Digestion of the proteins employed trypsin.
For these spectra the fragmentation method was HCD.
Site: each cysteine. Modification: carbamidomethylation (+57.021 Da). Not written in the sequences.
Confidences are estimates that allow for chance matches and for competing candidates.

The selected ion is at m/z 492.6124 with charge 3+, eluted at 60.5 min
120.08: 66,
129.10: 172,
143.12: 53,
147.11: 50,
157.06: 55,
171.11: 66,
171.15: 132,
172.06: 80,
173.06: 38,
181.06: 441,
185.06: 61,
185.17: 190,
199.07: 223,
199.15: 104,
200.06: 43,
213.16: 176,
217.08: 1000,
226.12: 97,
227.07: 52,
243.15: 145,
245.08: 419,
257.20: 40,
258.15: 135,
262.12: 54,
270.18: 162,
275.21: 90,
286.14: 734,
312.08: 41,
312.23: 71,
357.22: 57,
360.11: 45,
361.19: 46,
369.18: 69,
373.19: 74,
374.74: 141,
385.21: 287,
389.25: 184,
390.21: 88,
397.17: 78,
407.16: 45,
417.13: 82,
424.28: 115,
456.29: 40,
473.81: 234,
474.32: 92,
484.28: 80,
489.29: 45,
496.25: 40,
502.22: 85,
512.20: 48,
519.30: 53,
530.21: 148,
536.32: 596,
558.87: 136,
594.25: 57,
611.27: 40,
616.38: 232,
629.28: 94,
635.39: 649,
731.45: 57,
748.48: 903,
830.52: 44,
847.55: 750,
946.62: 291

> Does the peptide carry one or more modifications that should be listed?
No, nothing to report.

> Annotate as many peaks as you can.
y(1)+ +K at 147.11; y(2)+ +K at 275.21; y(3)+ +N at 389.25; y(4)+ +F at 536.32; y(5)+ +V at 635.39; y(6)+ +L at 748.48; y(6)++ at 374.74; y(7)+ +V at 847.55; y(7)++ at 424.28; y(8)+ +V at 946.62; y(8)++ at 473.81; y(10)++ +GL at 558.87; y(11)++ +D at 616.38; b(2)+ +DE at 245.08; b(3)+ +D at 360.11; b(4)+ +G at 417.13; b(5)+ +L at 530.21; b(6)+ +V at 629.28; y(1)-H2O+ at 129.10; y(2)-H2O+ at 257.20; y(4)-NH3+ at 519.30; y(6)-NH3+ at 731.45; y(7)-NH3+ at 830.52; b(2)-H2O+ at 227.07; b(5)-H2O+ at 512.20; b(6)-H2O+ at 611.27; a(2)+ at 217.08; a(5)+ at 502.22; internal GL-CO at 143.12; internal GL at 171.11; internal VV-CO at 171.15; internal DG at 173.06; internal LV-CO at 185.17; internal VV at 199.15; internal LV at 213.16; internal NK at 243.15; internal FN at 262.12; internal GLV at 270.18; internal DGL at 286.14; internal LVV at 312.23; internal VFN at 361.19; internal DGLV at 385.21; internal FNK at 390.21; internal VFNK at 489.29; imm. F at 120.08

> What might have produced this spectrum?
DEDGLVVLVFNKK [confident]

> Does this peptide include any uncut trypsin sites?
Yes, 1; the enzyme did not cut after K12.

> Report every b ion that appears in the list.
b2, b3, b4, b5 and b6.

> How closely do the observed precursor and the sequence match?
The m/z should be 492.6083 in theory, so the error is +8.3 ppm.

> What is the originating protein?
Nucleoporin p54 (NUP54, Q7Z3B4), residues 186 to 198.